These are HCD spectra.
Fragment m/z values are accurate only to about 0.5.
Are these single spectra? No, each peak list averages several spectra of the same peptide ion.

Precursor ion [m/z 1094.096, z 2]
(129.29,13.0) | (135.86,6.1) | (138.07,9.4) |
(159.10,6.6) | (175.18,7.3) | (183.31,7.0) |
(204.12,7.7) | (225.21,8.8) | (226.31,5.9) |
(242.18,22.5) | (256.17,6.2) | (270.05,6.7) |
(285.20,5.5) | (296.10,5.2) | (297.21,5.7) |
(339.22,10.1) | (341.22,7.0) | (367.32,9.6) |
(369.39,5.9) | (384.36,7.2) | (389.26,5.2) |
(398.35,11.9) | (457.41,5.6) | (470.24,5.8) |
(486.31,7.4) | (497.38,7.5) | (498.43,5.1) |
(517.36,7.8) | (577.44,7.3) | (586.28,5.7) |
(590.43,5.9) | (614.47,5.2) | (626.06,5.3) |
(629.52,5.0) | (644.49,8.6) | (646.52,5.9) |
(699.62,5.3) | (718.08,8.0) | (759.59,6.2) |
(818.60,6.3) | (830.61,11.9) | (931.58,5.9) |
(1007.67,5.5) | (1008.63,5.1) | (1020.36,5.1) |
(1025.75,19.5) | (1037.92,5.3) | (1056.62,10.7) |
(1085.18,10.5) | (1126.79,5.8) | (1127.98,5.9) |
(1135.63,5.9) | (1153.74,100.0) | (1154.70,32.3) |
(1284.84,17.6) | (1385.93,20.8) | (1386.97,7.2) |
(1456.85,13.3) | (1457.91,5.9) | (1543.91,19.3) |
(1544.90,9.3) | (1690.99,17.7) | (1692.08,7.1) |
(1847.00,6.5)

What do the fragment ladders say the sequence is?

The precursor at m/z 1094.096, charge 2+, has a neutral mass of 2186.177 Da.

The y ladder begins at 19.018 (water plus a proton) and is read from the C-terminus:
y ion 517.36: +498.34 = an unread stretch
y ion 646.52: +129.16 = E
y ion 759.59: +113.07 = L/I
y ion 830.61: +71.02 = A
y ion 1056.62: +226.01 = a gap that fits E + P, or L/I + L/I (order open)
y ion 1153.74: +97.12 = P
y ion 1284.84: +131.10 = M
y ion 1385.93: +101.09 = T
y ion 1456.85: +70.92 = A
y ion 1543.91: +87.06 = S
y ion 1690.99: +147.08 = F
y ion 1847.00: +156.01 = a gap that fits R, or G + V (order open)
Interval from the last y ion to the full peptide (MH+): 340.18 = an unread stretch

b-ion ladder, read starting at the N-terminus, from a single proton (1.007):
b2 242.18: +241.17 = a gap that fits K/Q + L/I (order open)
b3 341.22: +99.04 = V
b4 398.35: +57.13 = G
b5 497.38: +99.03 = V
b6 644.49: +147.11 = F

Result: [gap 241.17]VGVFSATMP[gap 226.01]ALE[gap 498.34], incomplete where a mass is shown. I and L are not distinguished.

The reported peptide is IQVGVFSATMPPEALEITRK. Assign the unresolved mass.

241.17 = IQ (calculated 241.143)
226.01 = PE (calculated 226.095)
498.34 = ITRK (calculated 498.328)
The peptide's calculated mass is 2186.177 Da.

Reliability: very high, 99%
Identified fragments:
  517.36 y4
  646.52 y5
  759.59 y6
  830.61 y7
  1056.62 y9
  1153.74 y10
  577.44 y10(2+)
  1284.84 y11
  1385.93 y12
  1456.85 y13
  1543.91 y14
  1690.99 y15
  1847.00 y17
  242.18 b2
  341.22 b3
  398.35 b4
  497.38 b5
  644.49 b6
  129.29 y1-H2O
  285.20 y2-H2O
  629.52 y5-NH3
  225.21 b2-NH3
  1085.18 precursor-H2O(2+)
  1154.70 y10 isotope
  1386.97 y12 isotope
  1457.91 y13 isotope
  1544.90 y14 isotope
  1692.08 y15 isotope